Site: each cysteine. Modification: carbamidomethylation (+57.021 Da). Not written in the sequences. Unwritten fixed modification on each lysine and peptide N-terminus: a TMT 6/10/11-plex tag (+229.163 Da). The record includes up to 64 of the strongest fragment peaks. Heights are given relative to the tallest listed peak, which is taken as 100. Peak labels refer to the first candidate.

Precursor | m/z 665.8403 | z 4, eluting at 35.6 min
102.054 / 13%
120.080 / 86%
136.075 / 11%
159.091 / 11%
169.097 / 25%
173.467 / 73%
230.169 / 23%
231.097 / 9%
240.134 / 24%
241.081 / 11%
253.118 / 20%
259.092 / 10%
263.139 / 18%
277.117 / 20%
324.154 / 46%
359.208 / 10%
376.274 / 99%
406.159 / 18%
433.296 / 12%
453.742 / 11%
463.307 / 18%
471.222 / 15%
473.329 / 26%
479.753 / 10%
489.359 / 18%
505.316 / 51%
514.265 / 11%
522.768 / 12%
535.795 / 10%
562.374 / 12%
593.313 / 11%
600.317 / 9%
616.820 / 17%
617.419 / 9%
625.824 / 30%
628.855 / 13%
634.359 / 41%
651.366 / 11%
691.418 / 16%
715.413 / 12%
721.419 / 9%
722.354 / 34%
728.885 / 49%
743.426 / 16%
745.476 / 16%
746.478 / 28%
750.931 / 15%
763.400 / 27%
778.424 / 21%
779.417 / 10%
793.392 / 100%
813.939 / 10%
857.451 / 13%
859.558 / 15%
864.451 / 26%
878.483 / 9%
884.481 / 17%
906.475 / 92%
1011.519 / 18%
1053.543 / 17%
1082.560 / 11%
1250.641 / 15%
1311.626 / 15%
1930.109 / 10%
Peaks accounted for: 102.054 is immonium E, 120.080 is immonium F, 169.097 is int. PA, 230.169 is cleaved tag, 231.097 is int. TE, 240.134 is int. PAA, 241.081 is int. EE-H2O, 259.092 is int. EE, 277.117 is int. FE, 359.208 is b1, 376.274 is y1, 406.159 is int. FEE, 505.316 is y2, 593.313 is b3, 616.820 is y9-H2O²⁺, 625.824 is y9²⁺, 634.359 is y3, 722.354 is b4, 763.400 is y4, 793.392 is b5, 864.451 is y5, 878.483 is a6, 906.475 is b6, 1011.519 is y6, 1053.543 is b7, 1082.560 is y7, 1250.641 is y9, 1311.626 is b9
Ranking:
1) ESFEALFEEVPAAFTEEEK - firm, 99%
Modifications: only the fixed ones; Monoisotopic mass: 2659.3311 Da; Mass error: +0.4 ppm; Bond coverage: 15 of 18; From protein: Putative bifunctional purine biosynthesis protein (CTHT_0057880, G0SCN7); Residues: 507-525; Taxon: Chaetomium thermophilum

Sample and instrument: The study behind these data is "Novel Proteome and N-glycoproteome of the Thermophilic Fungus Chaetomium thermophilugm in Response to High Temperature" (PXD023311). The sample originates from Thermochaetoides thermophila. Conditions of this sample: strain: CGMCC 3.17990; material: mycelium; medium: CCM medium; time: 3 days growth; temperature: 30, 50 and 55 °C mixed in one TMT set; fraction: 4. The digestion used trypsin. Which instrument and fragmentation? Q Exactive Plus and HCD.